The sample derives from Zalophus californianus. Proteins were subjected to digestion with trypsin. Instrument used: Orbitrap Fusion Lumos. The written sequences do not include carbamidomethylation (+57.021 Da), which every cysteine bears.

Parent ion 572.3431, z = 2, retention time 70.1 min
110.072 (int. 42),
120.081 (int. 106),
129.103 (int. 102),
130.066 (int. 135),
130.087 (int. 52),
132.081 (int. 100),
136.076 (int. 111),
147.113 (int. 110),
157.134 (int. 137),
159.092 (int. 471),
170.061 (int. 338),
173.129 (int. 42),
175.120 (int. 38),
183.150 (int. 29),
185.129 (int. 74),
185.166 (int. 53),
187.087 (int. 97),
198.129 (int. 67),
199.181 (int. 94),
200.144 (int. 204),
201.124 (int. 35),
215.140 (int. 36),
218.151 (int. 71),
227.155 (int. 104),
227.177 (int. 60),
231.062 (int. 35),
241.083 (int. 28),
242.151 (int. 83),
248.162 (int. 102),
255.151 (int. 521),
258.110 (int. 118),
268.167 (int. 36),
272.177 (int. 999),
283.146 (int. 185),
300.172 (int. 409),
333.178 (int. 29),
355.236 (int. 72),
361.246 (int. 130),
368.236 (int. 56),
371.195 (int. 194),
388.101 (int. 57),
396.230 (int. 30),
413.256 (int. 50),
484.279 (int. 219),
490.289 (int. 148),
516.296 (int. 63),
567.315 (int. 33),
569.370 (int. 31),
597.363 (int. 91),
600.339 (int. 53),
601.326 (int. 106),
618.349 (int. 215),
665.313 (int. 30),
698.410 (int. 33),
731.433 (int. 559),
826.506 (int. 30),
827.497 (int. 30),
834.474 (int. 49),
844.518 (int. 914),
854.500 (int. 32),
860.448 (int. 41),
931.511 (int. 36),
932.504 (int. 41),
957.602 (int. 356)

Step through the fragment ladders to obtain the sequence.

For the precursor at m/z 572.3431 in charge state 2+, the neutral mass is 1142.672 Da.

y series, read from the C-terminus, beginning at water plus a proton (19.018):
y1 147.113: +128.095 = K
y2 248.162: +101.049 = T
y3 361.246: +113.084 = L/I
y4 490.289: +129.043 = E
y5 618.349: +128.060 = Q
y6 731.433: +113.084 = L/I
y7 844.518: +113.085 = L/I
y8 957.602: +113.084 = L/I
Last y ion to whole peptide (MH+): 186.08 = W

b series, N-terminal residue first, counted from a proton (1.007):
b2 300.172: +299.165 = tentatively L/I + W, order unknown
b3 413.256: +113.084 = L/I

The matched sequence, WLIIQELTK, has a theoretical mass of 1142.670 Da. These steps cannot tell L from I.

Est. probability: 0.99
Fragment assignments:
- 272.177: a2
- 844.518: y7
- 731.433: y6
- 159.092: imm W
- 300.172: b2
- 957.602: y8
- 484.279: int IIQE
- 618.349: y5
- 371.195: int IQE
- 490.289: y4
- 361.246: y3
- 258.110: int QE
- 147.113: y1
- 601.326: y5-NH3
- 248.162: y2
- 129.103: y1-H2O
- 199.181: int LI-CO
- 242.151: int IQ
- 355.236: int IIQ
- 227.177: int LI
- 600.339: y5-H2O
- 130.087: y1-NH3
- 413.256: b3
- 215.140: int LT
- 826.506: y7-H2O
- 827.497: y7-NH3